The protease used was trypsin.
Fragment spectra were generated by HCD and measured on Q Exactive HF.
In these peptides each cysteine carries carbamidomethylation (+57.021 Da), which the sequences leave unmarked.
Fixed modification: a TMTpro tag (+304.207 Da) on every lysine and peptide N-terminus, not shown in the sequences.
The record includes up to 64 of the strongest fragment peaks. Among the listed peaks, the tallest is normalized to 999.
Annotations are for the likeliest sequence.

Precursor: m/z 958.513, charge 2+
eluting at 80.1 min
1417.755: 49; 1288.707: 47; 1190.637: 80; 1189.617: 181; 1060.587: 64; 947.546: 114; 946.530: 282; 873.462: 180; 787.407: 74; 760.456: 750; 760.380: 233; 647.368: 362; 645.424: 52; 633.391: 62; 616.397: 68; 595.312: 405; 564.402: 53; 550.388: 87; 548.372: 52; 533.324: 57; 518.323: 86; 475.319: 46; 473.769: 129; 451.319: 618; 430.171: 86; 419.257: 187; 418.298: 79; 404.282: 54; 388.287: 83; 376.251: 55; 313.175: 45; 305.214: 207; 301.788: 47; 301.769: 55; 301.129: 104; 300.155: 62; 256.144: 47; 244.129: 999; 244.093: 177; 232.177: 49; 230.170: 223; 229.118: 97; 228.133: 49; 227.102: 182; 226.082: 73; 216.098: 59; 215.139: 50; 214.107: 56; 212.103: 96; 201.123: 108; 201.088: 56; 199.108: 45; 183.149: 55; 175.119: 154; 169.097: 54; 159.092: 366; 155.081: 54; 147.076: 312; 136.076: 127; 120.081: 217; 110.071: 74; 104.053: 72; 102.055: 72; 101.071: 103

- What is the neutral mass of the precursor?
  It comes to 1915.011 Da, via (m/z − 1.00728) × 2.

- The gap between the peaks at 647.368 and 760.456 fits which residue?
  Gap: 113.088 | Match: leucine or isoleucine (L/I) | Residue mass: 113.084

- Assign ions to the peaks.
  101.07 imm. Q; 102.06 imm. E; 147.08 y1; 159.09 imm. W; 201.09 internal EA; 201.12 internal VE-CO; 216.10 internal NE-CO; 226.08 internal NE-H2O; 227.10 y2-NH3; 229.12 internal VE; 244.09 internal NE; 244.13 y2; 300.16 internal VEA; 301.13 internal WN; 305.21 whole tag; 419.26 b1; 430.17 internal WNE; 518.32 b2; 647.37 b3; 760.46 b4; 946.53 b5; 1060.59 b6; 1189.62 b7

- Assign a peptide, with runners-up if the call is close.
    NVELWNEVEAALPQ | firm